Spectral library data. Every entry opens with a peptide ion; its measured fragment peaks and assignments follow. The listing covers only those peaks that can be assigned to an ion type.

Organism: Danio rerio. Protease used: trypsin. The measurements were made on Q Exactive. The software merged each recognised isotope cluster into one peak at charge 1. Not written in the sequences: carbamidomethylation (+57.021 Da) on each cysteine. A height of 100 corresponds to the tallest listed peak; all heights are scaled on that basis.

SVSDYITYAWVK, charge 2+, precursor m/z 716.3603
1245.615;24 y10
1043.547;8 y8
880.493;18 y7
767.407;27 y6
666.359;8 y5
503.294;10 y4
432.261;12 y3
389.167;4 b4
366.129;10 SDY internal
336.155;4 TYA internal
277.155;4 YI internal
249.160;4 YI-28 internal
246.181;6 y2
215.139;5 IT internal
187.108;31 b2
159.113;100 a2
159.094;7 W immonium
147.113;14 y1
136.076;34 Y immonium
130.087;7 y1-17
129.102;10 y1-18
Confidence: 99%

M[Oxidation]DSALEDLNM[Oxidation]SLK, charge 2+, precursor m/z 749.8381
1078.539;51 y9
1014.544;24 y9-64
965.457;64 y8
901.463;32 y8-64
836.418;37 y7
421.139;19 b4
403.128;31 b4-18
350.101;33 b3
332.088;30 b3-18
263.070;100 b2
199.071;37 b2-64
147.113;54 y1
130.087;31 y1-17
129.102;54 y1-18
102.055;39 E immonium
Confidence: 99%